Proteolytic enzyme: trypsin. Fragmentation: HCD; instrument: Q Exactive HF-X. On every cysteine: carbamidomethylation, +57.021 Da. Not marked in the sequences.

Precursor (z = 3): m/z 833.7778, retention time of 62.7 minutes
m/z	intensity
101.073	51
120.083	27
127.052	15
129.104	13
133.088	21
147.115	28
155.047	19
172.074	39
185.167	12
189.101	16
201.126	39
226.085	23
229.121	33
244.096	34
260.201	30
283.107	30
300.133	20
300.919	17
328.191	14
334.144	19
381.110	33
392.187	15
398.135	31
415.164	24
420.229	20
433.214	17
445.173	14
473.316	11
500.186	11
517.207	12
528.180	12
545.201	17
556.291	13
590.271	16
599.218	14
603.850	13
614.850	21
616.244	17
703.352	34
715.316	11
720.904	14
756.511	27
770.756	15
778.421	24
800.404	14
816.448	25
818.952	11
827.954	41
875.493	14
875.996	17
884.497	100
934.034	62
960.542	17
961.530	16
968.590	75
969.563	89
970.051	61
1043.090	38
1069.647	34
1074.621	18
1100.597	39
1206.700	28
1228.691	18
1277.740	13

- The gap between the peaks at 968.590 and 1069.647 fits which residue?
  Gap 101.057: threonine (T), residue mass 101.048.

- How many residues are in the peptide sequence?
  Its length is 23 residues.

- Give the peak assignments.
  147.115 = y1+ | 260.201 = y2+ | 473.316 = y4+ | 756.511 = y7+ | 968.590 = y9+ | 1069.647 = y10+ | 1206.700 = y11+ | 603.850 = y11++ | 1277.740 = y12+ | 720.904 = y13++ | 778.421 = y14++ | 827.954 = y15++ | 884.497 = y16++ | 934.034 = y17++ | 1043.090 = y19++ | 1100.597 = y20++ | 172.074 = b2+ | 300.133 = b3+ | 415.164 = b4+ | 129.104 = y1-H2O+ | 818.952 = y15-H2O++ | 875.493 = y16-H2O++ | 960.542 = y18-H2O++ | 155.047 = b2-NH3+ | 283.107 = b3-NH3+ | 398.135 = b4-NH3+ | 545.201 = b5-NH3+ | 616.244 = b6-NH3+ | 715.316 = b7-NH3+ | 244.096 = internal QD | 328.191 = internal IVD | 334.144 = internal DFA | 433.214 = internal DFAV | 101.073 = Q immonium | 120.083 = F immonium | 875.996 = y16-H2O++ iso1

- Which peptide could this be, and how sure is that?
  * GNQDFAVIVDYAHTPDGLLNVLK (confident)

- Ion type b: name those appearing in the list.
  b2, b3 and b4.

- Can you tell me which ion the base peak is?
  The peak at m/z 884.497 is the ion y16++, which here means the last 16 residues (IVDYAHTPDGLLNVLK), charge 2+.

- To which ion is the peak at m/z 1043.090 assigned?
  m/z 1043.090 = y19++; the last 19 residues (FAVIVDYAHTPDGLLNVLK), charge 2+.

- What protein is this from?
  UDP-N-acetylmuramoyl-L-alanyl-D-glutamate--2,6-diaminopimelate ligase (murE, A0AAW8RCS5, Carnobacterium divergens), residues 343 to 365.